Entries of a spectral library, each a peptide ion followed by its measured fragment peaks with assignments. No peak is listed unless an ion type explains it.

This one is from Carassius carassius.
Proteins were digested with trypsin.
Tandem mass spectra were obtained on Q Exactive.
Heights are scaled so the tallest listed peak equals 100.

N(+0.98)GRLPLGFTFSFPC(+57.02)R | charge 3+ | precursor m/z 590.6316
175.120 = 5% y1
415.173 = 13% y3-NH3
432.201 = 46% y3
442.243 = 9% b4
579.271 = 43% y4
652.377 = 27% b6
666.302 = 100% y5
709.398 = 33% b7
813.372 = 44% y6
856.467 = 33% b8
939.508 = 12% b9-H2O
957.517 = 12% b9
Chance of being right: 0.98

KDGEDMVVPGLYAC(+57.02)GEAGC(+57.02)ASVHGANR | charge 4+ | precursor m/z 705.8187
155.081 = 16% int PG
175.119 = 6% y1
218.058 = 4% int C(+57.02)G
232.076 = 4% int AC(+57.02)
268.166 = 10% int PGL
347.102 = 5% int C(+57.02)GE
406.209 = 4% y8++
417.220 = 33% y4
418.138 = 7% int AC(+57.02)GE
554.278 = 50% y5
643.288 = 44% y13++
676.260 = 8% b6
714.796 = 7% y14-NH3++
723.304 = 25% y14++
740.376 = 25% y7
775.332 = 46% b7
811.417 = 10% y8
874.397 = 100% b8
973.934 = 12% y19++
1028.466 = 99% b10
1099.509 = 65% y11
1141.549 = 27% b11
1285.572 = 10% y13
1516.635 = 46% y15
1679.697 = 36% y16
1946.855 = 84% y19
Chance of being right: 0.99

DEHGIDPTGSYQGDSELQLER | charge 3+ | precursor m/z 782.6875
175.119 = 6% y1
417.246 = 7% y3
496.209 = 10% b10-H2O++
545.302 = 9% y4
552.241 = 8% b5
658.388 = 18% y5
667.267 = 38% b6
874.469 = 11% y7
989.479 = 10% y8
991.412 = 31% b10-H2O
1009.424 = 22% b10
1046.513 = 100% y9
1157.530 = 12% y10-NH3
1172.477 = 11% b11
1174.557 = 28% y10
Chance of being right: 0.99

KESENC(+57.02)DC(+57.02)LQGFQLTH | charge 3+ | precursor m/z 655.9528
156.077 = 24% y1
239.114 = 8% y2-H2O
240.134 = 8% b2-H2O
242.149 = 6% int LQ
257.124 = 25% y2
276.064 = 6% int C(+57.02)D
276.135 = 6% int FQ
333.154 = 14% int QGF
370.208 = 18% y3
474.219 = 10% b4
480.255 = 5% y4-H2O
481.240 = 11% y4-NH3
498.267 = 9% y4
571.236 = 6% b5-NH3
588.260 = 11% b5
645.336 = 12% y5
684.346 = 5% y6-H2O
702.355 = 100% y6
748.291 = 9% b6
812.404 = 26% y7-H2O
813.389 = 77% y7-NH3
830.412 = 22% y7
846.296 = 6% b7-NH3
863.321 = 59% b7
943.506 = 8% y8
1006.328 = 8% b8-NH3
1023.348 = 87% b8
1108.432 = 5% a9
1136.433 = 33% b9
Chance of being right: 0.99